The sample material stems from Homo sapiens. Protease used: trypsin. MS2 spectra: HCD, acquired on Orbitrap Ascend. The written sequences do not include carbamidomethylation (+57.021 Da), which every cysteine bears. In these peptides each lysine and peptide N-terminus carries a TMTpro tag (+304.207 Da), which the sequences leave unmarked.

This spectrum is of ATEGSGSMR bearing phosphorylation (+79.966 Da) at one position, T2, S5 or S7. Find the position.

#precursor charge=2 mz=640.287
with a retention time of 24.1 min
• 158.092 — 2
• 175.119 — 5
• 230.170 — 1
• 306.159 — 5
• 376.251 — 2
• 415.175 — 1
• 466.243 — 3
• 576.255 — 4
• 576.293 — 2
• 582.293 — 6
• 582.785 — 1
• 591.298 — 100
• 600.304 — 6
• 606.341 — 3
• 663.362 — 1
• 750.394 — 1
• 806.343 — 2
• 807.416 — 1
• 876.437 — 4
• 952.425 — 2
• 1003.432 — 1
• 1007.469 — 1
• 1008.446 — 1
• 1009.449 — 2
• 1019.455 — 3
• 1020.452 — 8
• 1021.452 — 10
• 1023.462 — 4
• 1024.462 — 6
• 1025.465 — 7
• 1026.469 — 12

Judged by b5 at 750.394 and b6 at 807.416, the fit is to S7 and not to S5. Checked against b3 at 606.341, b4 at 663.362 and b5 at 750.394: S7 fits, no fit for T2. With the modification at S7, the peptide reads ATEGSGS(ph)MR.

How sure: very high, 99%
Matched peaks: 158.092 (y1-NH3), 175.119 (y1), 306.159 (y2), 376.251 (b1), 576.255 (y6-H3PO4), 591.298 (prec-H3PO4^2), 606.341 (b3), 663.362 (b4), 750.394 (b5), 806.343 (y8-H3PO4), 807.416 (b6), 876.437 (b7-H3PO4), 1007.469 (b8-H3PO4)